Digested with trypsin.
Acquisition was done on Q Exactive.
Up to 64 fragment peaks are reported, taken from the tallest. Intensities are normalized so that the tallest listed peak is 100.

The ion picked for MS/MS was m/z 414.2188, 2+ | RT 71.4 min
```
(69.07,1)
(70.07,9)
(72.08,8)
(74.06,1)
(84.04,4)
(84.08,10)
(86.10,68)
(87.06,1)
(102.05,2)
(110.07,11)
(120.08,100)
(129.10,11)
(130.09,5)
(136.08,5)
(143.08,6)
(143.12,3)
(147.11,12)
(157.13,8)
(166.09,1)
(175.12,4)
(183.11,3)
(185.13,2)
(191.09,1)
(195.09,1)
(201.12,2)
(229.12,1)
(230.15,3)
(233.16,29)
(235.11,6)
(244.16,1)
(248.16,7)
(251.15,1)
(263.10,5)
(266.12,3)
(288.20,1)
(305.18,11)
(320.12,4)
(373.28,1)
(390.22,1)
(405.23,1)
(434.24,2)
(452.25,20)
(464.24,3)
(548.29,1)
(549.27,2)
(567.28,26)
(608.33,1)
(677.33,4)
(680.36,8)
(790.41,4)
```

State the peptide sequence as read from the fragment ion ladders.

The neutral mass of the precursor (m/z 414.2188, 2+) is 826.423 Da.

Starting from water plus a proton (19.018), the y series reads from the C-terminus:
y1 147.11: +128.09 = K
y2 248.16: +101.05 = T
y3 305.18: +57.02 = G
y4 452.25: +147.07 = F
y5 567.28: +115.03 = D
y6 680.36: +113.08 = L/I
Spacing between the final y ion and MH+: 147.07 = F

Matched to FIDFGTK, 826.423 Da calc. Telling L from I takes more than these masses.

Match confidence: 0.99
Peak identities: 74.06 is Imm-T, 84.08 is Imm-K-NH3, 86.10 is Imm-L/I, 120.08 is Imm-F, 129.10 is y1-H2O+, 130.09 is y1-NH3+, 147.11 is y1+, 201.12 is internal-ID-CO, 229.12 is internal-ID, 230.15 is y2-H2O+, 233.16 is a2+, 235.11 is internal-DF-CO, 248.16 is y2+, 263.10 is internal-DF, 305.18 is y3+, 320.12 is internal-DFG, 434.24 is y4-H2O+, 452.25 is y4+, 549.27 is y5-H2O+, 567.28 is y5+, 680.36 is y6+